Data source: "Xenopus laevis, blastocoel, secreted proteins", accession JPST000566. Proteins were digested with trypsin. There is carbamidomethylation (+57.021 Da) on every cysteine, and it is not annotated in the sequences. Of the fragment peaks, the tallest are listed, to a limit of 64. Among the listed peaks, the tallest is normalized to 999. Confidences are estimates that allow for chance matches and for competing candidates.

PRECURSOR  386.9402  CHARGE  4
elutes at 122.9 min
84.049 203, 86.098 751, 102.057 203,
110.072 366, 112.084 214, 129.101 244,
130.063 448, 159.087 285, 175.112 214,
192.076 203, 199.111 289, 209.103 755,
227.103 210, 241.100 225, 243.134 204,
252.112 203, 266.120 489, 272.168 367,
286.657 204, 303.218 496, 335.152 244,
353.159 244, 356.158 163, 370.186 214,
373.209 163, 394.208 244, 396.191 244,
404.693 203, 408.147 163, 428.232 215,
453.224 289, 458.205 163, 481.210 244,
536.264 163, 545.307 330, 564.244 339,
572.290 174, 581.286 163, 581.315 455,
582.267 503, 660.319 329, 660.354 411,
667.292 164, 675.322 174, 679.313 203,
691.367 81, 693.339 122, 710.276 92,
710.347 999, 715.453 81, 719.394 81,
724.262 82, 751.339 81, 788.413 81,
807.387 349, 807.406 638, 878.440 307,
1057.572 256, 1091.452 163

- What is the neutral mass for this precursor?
  That works out to 1543.732 Da: (m/z − 1.00728) × 4.

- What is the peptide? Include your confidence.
  AHGSQWAPEYDRK, very strong, 99%

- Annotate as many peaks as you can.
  {"imm. E": 102.057, "imm. H": 110.072, "imm. R-NH3": 112.084, "y1-H2O+": 129.101, "b2+": 209.103, "b3+": 266.120, "y2+": 303.218, "b4-H2O+": 335.152, "b4+": 353.159, "a5+": 453.224, "b5+": 481.210, "b10++": 564.244, "y4+": 581.315, "y11-NH3++": 660.319, "b6+": 667.292, "y5-NH3+": 693.339, "y5+": 710.347, "y6+": 807.406, "y7+": 878.440}

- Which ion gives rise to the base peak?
  The ion y5+ gives the peak at m/z 710.347; it corresponds to the last 5 residues (EYDRK), charge 1+.